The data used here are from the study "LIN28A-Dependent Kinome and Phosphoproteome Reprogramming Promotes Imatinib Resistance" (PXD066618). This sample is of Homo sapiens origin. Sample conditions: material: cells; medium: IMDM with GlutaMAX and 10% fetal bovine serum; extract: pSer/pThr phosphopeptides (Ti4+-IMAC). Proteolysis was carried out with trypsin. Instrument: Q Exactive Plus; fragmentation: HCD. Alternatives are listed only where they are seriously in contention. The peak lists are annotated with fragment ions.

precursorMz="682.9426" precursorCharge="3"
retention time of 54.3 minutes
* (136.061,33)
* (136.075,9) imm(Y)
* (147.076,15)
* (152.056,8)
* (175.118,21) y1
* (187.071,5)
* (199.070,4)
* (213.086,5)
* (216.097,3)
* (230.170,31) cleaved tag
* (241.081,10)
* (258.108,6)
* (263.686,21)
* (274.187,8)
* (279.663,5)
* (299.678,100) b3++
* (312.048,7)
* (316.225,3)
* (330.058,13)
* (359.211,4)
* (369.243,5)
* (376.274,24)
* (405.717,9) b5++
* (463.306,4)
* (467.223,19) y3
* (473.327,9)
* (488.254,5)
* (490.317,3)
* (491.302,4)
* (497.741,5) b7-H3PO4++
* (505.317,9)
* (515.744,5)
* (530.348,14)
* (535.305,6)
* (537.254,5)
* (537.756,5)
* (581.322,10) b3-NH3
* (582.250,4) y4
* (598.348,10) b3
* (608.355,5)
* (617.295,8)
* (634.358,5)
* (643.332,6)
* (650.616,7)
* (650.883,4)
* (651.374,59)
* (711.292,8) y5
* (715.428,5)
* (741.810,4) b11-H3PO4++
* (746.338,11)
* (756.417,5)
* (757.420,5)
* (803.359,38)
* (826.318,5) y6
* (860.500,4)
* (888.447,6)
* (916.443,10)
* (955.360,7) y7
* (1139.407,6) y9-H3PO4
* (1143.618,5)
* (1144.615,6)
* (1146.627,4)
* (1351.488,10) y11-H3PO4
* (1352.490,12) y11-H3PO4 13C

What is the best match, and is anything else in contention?
  [+229.1629]-RPDPDS[+79.9663]DEDEDYER (99%)
Likely co-fragmented peptide: [+229.1629]-NQGGGLSSSGAGEGQGPK[+229.1629], charge 3, m/z 682.69; its peaks: 376.274 y1 | 473.327 y2 | 530.348 y3 | 643.332 b5 | 715.428 y5 | 756.417 b6